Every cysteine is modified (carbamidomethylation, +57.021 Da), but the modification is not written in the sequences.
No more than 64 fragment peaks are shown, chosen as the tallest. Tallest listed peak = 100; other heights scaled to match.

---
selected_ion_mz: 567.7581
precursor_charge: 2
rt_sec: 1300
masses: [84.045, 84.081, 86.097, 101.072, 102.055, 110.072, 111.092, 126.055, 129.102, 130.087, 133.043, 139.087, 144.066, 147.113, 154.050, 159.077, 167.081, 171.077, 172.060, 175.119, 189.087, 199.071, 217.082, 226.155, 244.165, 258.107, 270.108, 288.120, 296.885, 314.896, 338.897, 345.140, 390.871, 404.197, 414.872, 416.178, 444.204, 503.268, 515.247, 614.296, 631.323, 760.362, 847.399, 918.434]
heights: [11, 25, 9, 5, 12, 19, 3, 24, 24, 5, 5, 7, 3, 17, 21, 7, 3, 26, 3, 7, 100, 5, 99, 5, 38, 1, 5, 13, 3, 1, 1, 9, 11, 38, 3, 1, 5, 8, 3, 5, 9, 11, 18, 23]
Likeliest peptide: SEASEQVCPK [0.99]
Molecular formula: C45H75N13O19S
Theoretical neutral mass: 1133.5023 Da
Precursor error: -0.6 ppm
Matched intensity: 77%
Bond coverage: 8 of 9
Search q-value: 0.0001
Neutral mass: 1133.502 Da
Order taken from the database: S1-E2
Ion assignments: 147.113 -> y1, 244.165 -> y2, 404.197 -> y3, 503.268 -> y4, 631.323 -> y5, 760.362 -> y6, 847.399 -> y7, 918.434 -> y8, 217.082 -> b2, 288.120 -> b3, 129.102 -> y1-18, 130.087 -> y1-17, 226.155 -> y2-18, 614.296 -> y5-17, 199.071 -> b2-18, 270.108 -> b3-18, 189.087 -> a2, 159.077 -> internal-AS, 258.107 -> internal-EQ, 345.140 -> internal-SEQ, 416.178 -> internal-ASEQ, 84.045 -> imm(E-18), 84.081 -> imm(K-17), 101.072 -> imm(Q), 102.055 -> imm(E), 133.043 -> imm(C(cam))

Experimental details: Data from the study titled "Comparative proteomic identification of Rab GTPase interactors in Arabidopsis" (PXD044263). Taxonomy: Arabidopsis thaliana. Conditions of this sample: strain: Col-0; material: roots; treatment: naphthyl acetic acid; dose: 5 µM; time: 3 days after treatment (17 days growth); medium: 0.3x Murashige and Skoog, 1% sucrose, liquid; extract: anti-GFP co-immunoprecipitation of crosslinked microsomes. Digested with trypsin. The spectra were recorded on Q Exactive.